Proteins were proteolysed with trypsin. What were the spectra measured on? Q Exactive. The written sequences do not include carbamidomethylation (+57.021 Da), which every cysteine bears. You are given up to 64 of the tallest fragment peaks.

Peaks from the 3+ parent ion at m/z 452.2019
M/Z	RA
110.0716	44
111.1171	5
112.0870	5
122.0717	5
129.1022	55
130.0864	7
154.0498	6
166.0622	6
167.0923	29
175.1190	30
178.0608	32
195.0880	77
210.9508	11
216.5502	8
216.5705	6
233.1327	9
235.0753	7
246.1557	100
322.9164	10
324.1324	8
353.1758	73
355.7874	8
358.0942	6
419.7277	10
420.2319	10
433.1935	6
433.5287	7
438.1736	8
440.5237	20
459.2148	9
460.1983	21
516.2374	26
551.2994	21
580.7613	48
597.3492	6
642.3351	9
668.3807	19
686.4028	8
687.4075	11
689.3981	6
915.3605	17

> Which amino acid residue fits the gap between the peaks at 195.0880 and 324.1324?
Observed 129.0444, residue mass 129.0426, matched to glutamate (E).

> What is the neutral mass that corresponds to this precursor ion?
1353.584 Da, from (m/z − 1.00728) × 3.

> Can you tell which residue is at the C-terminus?
Arginine [R].

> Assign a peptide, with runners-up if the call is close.
1. GHENPDGMRDAR	99%

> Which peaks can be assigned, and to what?
- 175.1190: y1 +R
- 246.1557: y2 +A
- 353.1758: y6++
- 459.2148: y8++ +PD
- 516.2374: y9++ +N
- 580.7613: y10++ +E
- 433.1935: y11+++ +H
- 195.0880: b2 +GH
- 324.1324: b3 +E
- 438.1736: b4 +N
- 167.0923: a2
- 460.1983: DGMR internal
- 110.0716: imm. H
- 112.0870: imm. R-NH3
- 433.5287: y11+++ iso1